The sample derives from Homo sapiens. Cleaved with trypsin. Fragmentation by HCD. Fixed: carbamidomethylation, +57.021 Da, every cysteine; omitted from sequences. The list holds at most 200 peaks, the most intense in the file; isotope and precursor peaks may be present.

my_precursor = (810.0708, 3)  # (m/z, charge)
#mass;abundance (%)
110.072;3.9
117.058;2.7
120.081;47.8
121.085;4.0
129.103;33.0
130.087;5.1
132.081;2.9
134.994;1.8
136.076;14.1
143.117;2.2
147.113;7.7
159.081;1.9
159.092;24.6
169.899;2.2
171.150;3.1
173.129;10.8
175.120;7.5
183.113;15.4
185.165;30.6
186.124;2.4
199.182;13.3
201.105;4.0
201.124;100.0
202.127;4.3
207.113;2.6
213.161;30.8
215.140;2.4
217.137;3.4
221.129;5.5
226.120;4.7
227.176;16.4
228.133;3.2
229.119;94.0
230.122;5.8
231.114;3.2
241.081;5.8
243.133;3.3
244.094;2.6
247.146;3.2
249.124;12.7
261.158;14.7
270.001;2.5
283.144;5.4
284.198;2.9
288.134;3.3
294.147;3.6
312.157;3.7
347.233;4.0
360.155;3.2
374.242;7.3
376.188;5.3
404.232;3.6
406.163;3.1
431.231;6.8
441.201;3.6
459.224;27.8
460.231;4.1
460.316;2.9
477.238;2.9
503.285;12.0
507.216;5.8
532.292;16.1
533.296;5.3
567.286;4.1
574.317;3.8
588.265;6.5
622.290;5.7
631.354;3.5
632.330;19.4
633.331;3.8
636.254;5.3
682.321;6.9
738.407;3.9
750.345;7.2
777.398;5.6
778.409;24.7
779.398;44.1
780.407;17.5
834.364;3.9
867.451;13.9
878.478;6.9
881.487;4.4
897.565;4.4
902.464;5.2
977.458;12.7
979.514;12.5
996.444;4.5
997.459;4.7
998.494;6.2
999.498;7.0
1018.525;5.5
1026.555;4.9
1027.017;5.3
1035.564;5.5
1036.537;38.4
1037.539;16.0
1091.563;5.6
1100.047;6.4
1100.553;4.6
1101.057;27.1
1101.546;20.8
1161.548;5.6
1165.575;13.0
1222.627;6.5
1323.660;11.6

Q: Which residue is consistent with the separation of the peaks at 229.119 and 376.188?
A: Observed difference: 147.069. Matching residue: phenylalanine (F). Residue mass: 147.068.

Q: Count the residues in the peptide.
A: 20 amino acid residues.

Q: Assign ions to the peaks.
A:
ion	m/z
Imm-F	120.081
Imm-F iso1	121.085
y1-H2O	129.103
y1-NH3	130.087
y1	147.113
Imm-W	159.092
a2	201.124
a2 iso1	202.127
FT-CO internal	221.129
b2	229.119
b2 iso1	230.122
FT-H2O internal	231.114
VF internal	247.146
FT internal	249.124
y2	261.158
TW internal	288.134
y3	374.242
b3	376.188
FQ[Deamidated]E internal	406.163
b4-H2O	459.224
b4-H2O iso1	460.231
b4	477.238
y4	503.285
EFTE internal	507.216
b5-H2O	588.265
y5	632.330
y5 iso1	633.331
y6	779.398
y6 iso1	780.407
y7	878.478
b8	977.458
y8	979.514
y9-H2O	1018.525
y17^2+	1027.017
y9	1036.537
y9 iso1	1037.539
y10	1222.627
y11	1323.660

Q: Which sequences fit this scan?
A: VEFTEEEIKTWGTVFQ[Deamidated]ELNK
Chance of being right: 99%

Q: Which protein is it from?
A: Tryptophan 5-hydroxylase 1 (TPH1, P17752), residues 164 to 183.

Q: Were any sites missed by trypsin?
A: After K9; 1 in total.